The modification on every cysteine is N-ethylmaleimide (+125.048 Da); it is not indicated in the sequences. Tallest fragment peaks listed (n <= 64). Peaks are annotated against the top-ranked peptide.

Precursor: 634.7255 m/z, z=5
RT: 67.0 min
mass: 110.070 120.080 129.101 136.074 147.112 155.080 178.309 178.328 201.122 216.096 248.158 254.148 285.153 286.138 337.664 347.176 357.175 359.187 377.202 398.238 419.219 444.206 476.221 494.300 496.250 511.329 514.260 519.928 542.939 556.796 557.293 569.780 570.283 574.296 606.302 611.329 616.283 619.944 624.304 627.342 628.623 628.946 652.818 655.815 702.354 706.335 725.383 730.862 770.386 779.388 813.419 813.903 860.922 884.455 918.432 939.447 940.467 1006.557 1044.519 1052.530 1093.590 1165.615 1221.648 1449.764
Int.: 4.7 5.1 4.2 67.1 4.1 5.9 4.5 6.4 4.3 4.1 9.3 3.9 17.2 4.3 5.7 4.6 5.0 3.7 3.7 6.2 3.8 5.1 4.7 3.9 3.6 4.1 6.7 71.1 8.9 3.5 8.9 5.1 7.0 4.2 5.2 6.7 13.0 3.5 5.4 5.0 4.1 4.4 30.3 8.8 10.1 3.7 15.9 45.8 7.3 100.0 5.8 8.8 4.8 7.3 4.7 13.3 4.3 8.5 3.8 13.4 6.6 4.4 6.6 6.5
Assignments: 110.070 imm(H), 129.101 a2, 136.074 imm(Y), 147.112 y1, 155.080 internal PG, 201.122 internal SI, 216.096 internal SAG, 248.158 y2, 254.148 internal PGV, 285.153 b3, 286.138 internal GLD, 357.175 internal AGLD, 359.187 y3-H2O, 377.202 y3, 398.238 b4, 494.300 b5-NH3, 496.250 y4-H2O, 514.260 y4, 519.928 y14^3, 611.329 b13^2, 624.304 y10^2, 627.342 y5, 652.818 y11^2, 702.354 y12^2, 725.383 b15^2, 730.862 y13^2, 770.386 y14-H2O^2, 779.388 y14^2, 813.419 y6, 860.922 y15^2, 884.455 y7, 918.432 y16^2, 1006.557 b10, 1093.590 b11, 1221.648 b13, 1449.764 b15
Potential peptides:
1. VGQILGTHSISAGLDYPGVGPEHAWLHETK (60%)
2. VGQIIGTHSISAGLDYPGVGPEHAWLHETK (35%)
These differ only by I and L, which have the same mass.
Observed mass: 3168.591 Da

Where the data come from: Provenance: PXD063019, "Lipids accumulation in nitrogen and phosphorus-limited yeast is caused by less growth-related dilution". Species in the dataset: Yarrowia lipolytica and Rhodotorula toruloides. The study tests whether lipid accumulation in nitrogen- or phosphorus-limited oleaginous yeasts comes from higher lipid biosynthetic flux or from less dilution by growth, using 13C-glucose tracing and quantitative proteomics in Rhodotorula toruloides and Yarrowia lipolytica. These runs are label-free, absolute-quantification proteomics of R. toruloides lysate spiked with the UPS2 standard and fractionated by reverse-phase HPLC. The sample: strain: IFO0880; material: cells; method: label-free data-dependent acquisition, Orbitrap Fusion Lumos. Digestion protease: trypsin. The experiment used HCD for fragmentation.